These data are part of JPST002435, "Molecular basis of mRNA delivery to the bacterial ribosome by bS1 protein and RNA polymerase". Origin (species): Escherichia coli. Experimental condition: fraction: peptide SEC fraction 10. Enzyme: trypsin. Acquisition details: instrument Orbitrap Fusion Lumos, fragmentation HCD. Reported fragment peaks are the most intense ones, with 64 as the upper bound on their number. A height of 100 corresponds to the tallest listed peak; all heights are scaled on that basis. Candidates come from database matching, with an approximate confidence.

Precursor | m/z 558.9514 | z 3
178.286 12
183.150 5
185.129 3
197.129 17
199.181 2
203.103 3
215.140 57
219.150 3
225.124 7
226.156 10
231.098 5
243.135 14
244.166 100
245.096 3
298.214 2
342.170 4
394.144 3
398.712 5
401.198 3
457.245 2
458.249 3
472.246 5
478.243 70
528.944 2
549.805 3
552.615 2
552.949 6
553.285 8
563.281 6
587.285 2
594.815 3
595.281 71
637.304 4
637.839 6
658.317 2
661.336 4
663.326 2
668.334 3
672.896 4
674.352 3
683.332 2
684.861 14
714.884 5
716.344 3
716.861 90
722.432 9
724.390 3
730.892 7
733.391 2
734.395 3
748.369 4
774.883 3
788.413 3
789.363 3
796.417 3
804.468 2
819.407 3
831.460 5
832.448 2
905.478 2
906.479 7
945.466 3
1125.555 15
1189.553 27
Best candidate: EIPM[+15.9949]RPGQLFMDPK
How sure: 90%
Modified residues: oxidation on M4 | Molecular formula: C74H119N19O21S2 | Calculated monoisotopic mass: 1673.8269 Da | Mass error: +3.2 ppm | Cleavages seen: 5 of 13 | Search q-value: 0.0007 | Observed mass: 1673.832 Da | Order taken from the database: E1-I2, R5-L9, F10-D12, P13-K14
What each peak is: 244.166 (y2), 716.861 (y12++), 478.243 (y12+++), 215.140 (a2), 243.135 (b2), 684.861 (y12-CH4SO++), 226.156 (y2-H2O), 553.285 (prec-H2O+++ iso1), 225.124 (b2-H2O), 552.949 (prec-H2O+++), 637.304 (y5), 342.170 (y3-NH3), 245.096 (internal PM[+15.9949]), 716.344 (b12++), 594.815 (y10++), 394.144 (internal FMD), 401.198 (internal PM[+15.9949]R), 668.334 (y11++), 683.332 (internal PM[+15.9949]RPGQ)